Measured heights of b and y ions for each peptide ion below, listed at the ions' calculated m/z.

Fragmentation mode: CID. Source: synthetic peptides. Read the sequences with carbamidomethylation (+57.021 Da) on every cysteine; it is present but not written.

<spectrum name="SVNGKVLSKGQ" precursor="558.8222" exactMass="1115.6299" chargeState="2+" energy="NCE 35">
<mzs>187.108 204.098 243.637 301.151 332.193 358.172 380.240 408.751 419.225 457.277 465.772 485.788 486.267 515.306 532.309 585.336 631.377 698.420 759.472 785.452 816.494 913.547 930.537 970.568</mzs>
<intensities>12.2 8.2 12.2 8.2 16.3 8.2 6.1 6.1 42.8 26.5 81.6 100.0 28.6 12.2 77.5 30.6 71.4 30.6 14.3 14.3 22.4 28.6 26.5 97.9</intensities>
<ion>"b2" "y2" "b5²⁺" "b3" "y3" "b4" "y7²⁺" "y8²⁺" "y4" "b9²⁺" "y9²⁺" "b10²⁺" "b5" "y10²⁺" "y5" "b6" "y6" "b7" "y7" "b8" "y8" "b9" "y9" "b10"</ion>
</spectrum>

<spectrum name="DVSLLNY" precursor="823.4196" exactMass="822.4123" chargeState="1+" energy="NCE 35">
<mzs>296.124 302.135 409.208 415.219 522.292 528.303 609.324 642.346</mzs>
<intensities>6.0 4.0 15.0 25.0 7.0 100.0 21.0 67.0</intensities>
<ion>"y2" "b3" "y3" "b4" "y4" "b5" "y5" "b6"</ion>
</spectrum>

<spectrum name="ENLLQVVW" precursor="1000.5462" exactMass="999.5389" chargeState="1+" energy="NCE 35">
<mzs>357.177 470.261 531.293 598.320 644.377 697.388 757.461 796.456 871.504</mzs>
<intensities>2.0 3.0 8.0 7.0 2.0 45.0 6.0 100.0 3.0</intensities>
<ion>"b3" "b4" "y4" "b5" "y5" "b6" "y6" "b7" "y7"</ion>
</spectrum>

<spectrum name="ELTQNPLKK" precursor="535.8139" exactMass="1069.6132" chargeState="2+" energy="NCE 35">
<mzs>243.134 300.197 344.182 364.227 388.292 414.751 462.761 471.293 472.240 485.345 586.283 599.388 683.336 727.446 796.420 828.494 924.515 941.578</mzs>
<intensities>6.0 3.0 15.0 4.0 3.0 18.0 2.0 9.0 24.0 5.0 4.0 100.0 1.0 15.0 1.0 24.0 10.0 12.0</intensities>
<ion>"b2" "y5²⁺" "b3" "y6²⁺" "y3" "y7²⁺" "b8²⁺" "y8²⁺" "b4" "y4" "b5" "y5" "b6" "y6" "b7" "y7" "b8" "y8"</ion>
</spectrum>

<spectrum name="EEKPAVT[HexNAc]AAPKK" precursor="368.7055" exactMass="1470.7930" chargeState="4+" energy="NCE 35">
<mzs>138.108 147.113 186.634 222.152 257.671 362.545 372.261 405.243 409.735 443.298 459.269 494.787 514.335 515.259</mzs>
<intensities>100.0 1.0 4.0 1.0 4.0 3.0 3.0 4.0 2.0 5.0 5.0 2.0 6.0 1.0</intensities>
<ion>"y2²⁺" "y1" "y3²⁺" "y4²⁺" "y5²⁺" "y9³⁺" "y3" "y10³⁺" "y6²⁺" "y4" "y7²⁺" "y8²⁺" "y5" "b8²⁺"</ion>
</spectrum>

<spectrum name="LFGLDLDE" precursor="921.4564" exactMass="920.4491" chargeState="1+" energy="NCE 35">
<mzs>318.181 431.265 491.198 546.292 604.282 659.376 661.304 774.403 808.372</mzs>
<intensities>10.8 10.8 16.9 62.6 15.7 100.0 49.4 73.5 13.3</intensities>
<ion>"b3" "b4" "y4" "b5" "y5" "b6" "y6" "b7" "y7"</ion>
</spectrum>

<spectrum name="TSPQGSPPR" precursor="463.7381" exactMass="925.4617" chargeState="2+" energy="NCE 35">
<mzs>189.087 369.698 414.198 456.257 513.278 558.252 641.337 738.389</mzs>
<intensities>1.0 100.0 5.0 3.0 13.0 4.0 2.0 5.0</intensities>
<ion>"b2" "y7²⁺" "b4" "y4" "y5" "b6" "y6" "y7"</ion>
</spectrum>

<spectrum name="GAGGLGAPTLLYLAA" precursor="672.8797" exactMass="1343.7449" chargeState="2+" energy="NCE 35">
<mzs>243.109 274.176 356.193 413.214 437.239 484.251 550.324 581.304 663.408 682.352 764.455 795.436 861.508 908.520 932.545 989.567 1071.583 1184.667</mzs>
<intensities>7.1 7.1 10.7 3.6 28.6 32.1 17.9 7.1 100.0 3.6 7.1 14.3 53.6 42.9 3.6 14.3 39.3 50.0</intensities>
<ion>"b4" "y3" "b5" "b6" "y4" "b7" "y5" "b8" "y6" "b9" "y7" "b10" "y8" "b11" "y9" "y10" "b12" "b13"</ion>
</spectrum>

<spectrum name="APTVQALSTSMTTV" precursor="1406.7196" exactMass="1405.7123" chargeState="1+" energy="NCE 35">
<mzs>497.272 568.309 639.302 681.393 726.334 768.425 839.418 869.473 910.455 956.505 1038.514 1087.545 1137.582 1188.593 1289.641</mzs>
<intensities>24.1 9.3 1.9 40.7 7.4 38.9 14.8 51.9 13.0 55.6 31.5 100.0 7.4 81.5 94.4</intensities>
<ion>"b5" "b6" "y6" "b7" "y7" "b8" "y8" "b9" "y9" "b10" "y10" "b11" "y11" "b12" "b13"</ion>
</spectrum>

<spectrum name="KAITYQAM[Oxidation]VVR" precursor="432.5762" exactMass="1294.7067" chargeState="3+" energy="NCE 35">
<mzs>157.115 175.119 187.132 200.139 260.649 274.187 289.171 296.168 313.223 353.200 360.197 373.256 388.719 414.271 441.729 462.236 492.253 511.771 520.291 548.795 561.305 577.334 584.313 591.328 705.393 719.387 776.430 923.466</mzs>
<intensities>2.0 12.0 3.0 2.0 19.0 26.0 2.0 37.0 19.0 64.0 28.0 47.0 43.0 50.0 11.0 26.0 32.0 22.0 60.0 11.0 15.0 37.0 7.0 100.0 31.0 8.0 11.0 3.0</intensities>
<ion>"b3²⁺" "y1" "y3²⁺" "b2" "y4²⁺" "y2" "b5²⁺" "y5²⁺" "b3" "b6²⁺" "y6²⁺" "y3" "b7²⁺" "b4" "y7²⁺" "b8²⁺" "y8²⁺" "b9²⁺" "y4" "y9²⁺" "b10²⁺" "b5" "y10²⁺" "y5" "b6" "y6" "b7" "b8"</ion>
</spectrum>

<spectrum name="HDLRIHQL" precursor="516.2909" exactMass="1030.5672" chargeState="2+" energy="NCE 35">
<mzs>253.093 255.655 260.160 261.643 318.185 366.177 386.714 390.248 397.219 447.761 450.744 510.303 522.278 635.362 666.405 772.421 779.489 894.516 900.480</mzs>
<intensities>22.0 1.0 4.0 2.0 2.0 4.0 13.0 7.0 10.0 9.0 100.0 27.0 1.0 6.0 3.0 22.0 30.0 8.0 3.0</intensities>
<ion>"b2" "y4²⁺" "y2" "b4²⁺" "b5²⁺" "b3" "b6²⁺" "y6²⁺" "y3" "y7²⁺" "b7²⁺" "y4" "b4" "b5" "y5" "b6" "y6" "y7" "b7"</ion>
</spectrum>

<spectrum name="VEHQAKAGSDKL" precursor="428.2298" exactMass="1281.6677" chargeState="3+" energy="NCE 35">
<mzs>132.102 183.592 229.118 260.197 295.661 347.188 359.708 366.177 375.224 382.706 395.227 411.217 454.733 459.256 462.256 494.236 512.246 519.277 527.786 565.273 576.294 590.314 592.307 693.368 789.446 917.505</mzs>
<intensities>3.0 4.0 19.0 7.0 3.0 18.0 3.0 7.0 2.0 8.0 9.0 6.0 1.0 12.0 17.0 5.0 23.0 28.0 100.0 10.0 46.0 16.0 30.0 4.0 3.0 1.0</intensities>
<ion>"y1" "b3²⁺" "b2" "y2" "y6²⁺" "b6²⁺" "y7²⁺" "b3" "y3" "b7²⁺" "y8²⁺" "b8²⁺" "b9²⁺" "y9²⁺" "y4" "b4" "b10²⁺" "y5" "y10²⁺" "b5" "b11²⁺" "y6" "y11²⁺" "b6" "y8" "y9"</ion>
</spectrum>